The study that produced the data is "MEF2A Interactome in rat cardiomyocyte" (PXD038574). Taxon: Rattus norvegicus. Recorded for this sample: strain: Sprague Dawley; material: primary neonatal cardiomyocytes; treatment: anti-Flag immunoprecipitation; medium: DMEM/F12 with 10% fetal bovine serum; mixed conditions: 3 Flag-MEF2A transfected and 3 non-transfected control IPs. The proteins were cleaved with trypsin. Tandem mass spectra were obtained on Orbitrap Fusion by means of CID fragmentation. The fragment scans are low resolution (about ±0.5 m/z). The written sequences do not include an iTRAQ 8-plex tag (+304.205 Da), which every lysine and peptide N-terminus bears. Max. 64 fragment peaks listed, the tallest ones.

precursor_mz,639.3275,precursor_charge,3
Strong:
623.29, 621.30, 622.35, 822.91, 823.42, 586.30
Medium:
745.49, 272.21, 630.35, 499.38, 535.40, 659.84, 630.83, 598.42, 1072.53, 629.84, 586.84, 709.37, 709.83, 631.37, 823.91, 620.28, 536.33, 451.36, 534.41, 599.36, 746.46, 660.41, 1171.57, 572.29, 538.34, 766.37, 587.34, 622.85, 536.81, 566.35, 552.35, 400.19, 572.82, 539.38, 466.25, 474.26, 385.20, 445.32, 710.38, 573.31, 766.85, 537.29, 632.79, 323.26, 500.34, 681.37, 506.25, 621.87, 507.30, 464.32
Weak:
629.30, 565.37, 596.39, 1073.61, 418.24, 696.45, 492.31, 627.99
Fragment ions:
272.21  y2
385.20  y3
499.38  y4
500.34  y4 iso1
536.81  b6(2+)
538.34  a2
566.35  b2
586.30  b7(2+)
598.42  y5
599.36  y5 iso1
659.84  b8(2+)
681.37  b3
709.37  b9(2+)
745.49  y6
746.46  y6 iso1
766.37  b10(2+)
822.91  b11(2+)
1072.53  b6
1073.61  b6 iso1
1171.57  b7
Interpretation: NFDFEDVFVNIPR - 99%
Theoretical neutral mass: 1914.9783 Da; Error: -9.2 ppm; Share of listed intensity explained: 36%; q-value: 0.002; Taxon: Rattus norvegicus